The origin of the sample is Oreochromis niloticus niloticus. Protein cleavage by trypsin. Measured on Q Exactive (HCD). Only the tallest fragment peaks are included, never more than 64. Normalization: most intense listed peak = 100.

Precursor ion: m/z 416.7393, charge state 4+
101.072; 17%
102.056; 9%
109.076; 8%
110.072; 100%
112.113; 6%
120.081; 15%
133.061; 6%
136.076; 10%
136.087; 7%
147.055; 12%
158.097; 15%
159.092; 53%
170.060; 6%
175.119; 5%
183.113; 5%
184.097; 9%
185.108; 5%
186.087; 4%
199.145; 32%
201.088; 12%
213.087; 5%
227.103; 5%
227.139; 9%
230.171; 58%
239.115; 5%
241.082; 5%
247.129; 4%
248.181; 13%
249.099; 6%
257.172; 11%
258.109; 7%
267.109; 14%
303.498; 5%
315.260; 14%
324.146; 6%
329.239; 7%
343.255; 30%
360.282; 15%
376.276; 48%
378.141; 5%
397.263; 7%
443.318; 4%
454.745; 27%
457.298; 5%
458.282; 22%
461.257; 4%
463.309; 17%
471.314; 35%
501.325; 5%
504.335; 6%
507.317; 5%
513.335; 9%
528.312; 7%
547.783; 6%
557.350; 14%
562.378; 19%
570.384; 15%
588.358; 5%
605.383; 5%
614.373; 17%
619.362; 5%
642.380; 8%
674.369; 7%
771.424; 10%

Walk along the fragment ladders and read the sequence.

Neutral precursor mass: 1662.928 Da, from m/z 416.7393 at charge 4+.

Reading the y ions from the C-terminus, with water plus a proton (19.018) as the start:
y1 376.276: +357.258 = K(+229.16)
y2 513.335: +137.059 = H
y3 642.380: +129.045 = E
y4 771.424: +129.044 = E
Last y ion to MH+: 892.51 = unidentified residues

b ladder, starting at 1.007 for a proton, read from the N-terminus:
b1 343.255: +342.248 = L/I with the terminal +229.16
b2 471.314: +128.059 = Q
b3 570.384: +99.070 = V

b 570.384 plus y 771.424 differs from the neutral mass plus two protons by 323.13 = perhaps H + W (order unknown)

Sequence with mass gaps: [TMT6plex]-LQV[323.13]EEHK[TMT6plex]. Leu and Ile weigh the same, so both are written L.

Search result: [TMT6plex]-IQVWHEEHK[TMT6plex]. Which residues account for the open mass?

Gap 323.13 -> WH (323.138)
The peptide's calculated mass is 1662.925 Da.

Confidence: 99%
Ion assignments: 110.07 -> imm. H; 230.17 -> tag ion; 159.09 -> imm. W; 376.28 -> y1; 471.31 -> b2; 343.26 -> b1; 454.75 -> y5 2+; 101.07 -> imm. Q; 570.38 -> b3; 315.26 -> a1; 267.11 -> int HE; 257.17 -> y2 2+; 771.42 -> y4; 102.06 -> imm. E; 513.34 -> y2; 642.38 -> y3; 547.78 -> y6 2+; 324.15 -> int WH; 249.10 -> int HE-H2O; 239.12 -> int HE-CO; 303.50 -> y5 3+; 443.32 -> a2